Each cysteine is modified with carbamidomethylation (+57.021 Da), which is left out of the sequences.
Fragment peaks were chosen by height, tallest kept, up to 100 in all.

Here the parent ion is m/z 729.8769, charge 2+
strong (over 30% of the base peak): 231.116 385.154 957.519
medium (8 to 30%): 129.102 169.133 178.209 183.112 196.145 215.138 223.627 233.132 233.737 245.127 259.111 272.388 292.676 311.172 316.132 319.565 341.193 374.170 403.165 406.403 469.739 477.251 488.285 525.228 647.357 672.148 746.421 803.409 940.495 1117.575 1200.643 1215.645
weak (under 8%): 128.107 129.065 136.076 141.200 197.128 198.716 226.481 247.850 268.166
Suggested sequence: (+26.02)-TMGSVPNVGLMAQK [strong]
Modified residues: an acetaldehyde adduct on the N-terminus | Bond coverage: 7 of 13 | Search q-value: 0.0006 | Source protein: Isocitrate dehydrogenase [NADP] (Fjoh_2181, A5FHV4) | Residues: 402-415 | Organism: Flavobacterium johnsoniae | Observed mass: 1457.739 Da | Order not fixed by the main ion series: T1-M2, P6-N7, G9-L10, M11-K14
Assignments: 477.251 [y4], 647.357 [y6], 746.421 [y7], 957.519 [y9], 1200.643 [y12], 259.111 [b2], 316.132 [b3], 403.165 [b4], 129.102 [y1-H2O], 940.495 [y9-NH3], 385.154 [b4-H2O], 231.116 [a2], 169.133 [internal-VP-CO], 197.128 [internal-VP], 311.172 [internal-VPN]

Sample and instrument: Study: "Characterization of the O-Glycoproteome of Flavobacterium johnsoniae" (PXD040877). This one is from Flavobacterium johnsoniae UW101. Sample details: strain: UW101; extract: SDS-PAGE gel bands, trypsin digest. Peptides were generated by digestion with trypsin. For these measurements the instrument was Orbitrap Fusion Lumos.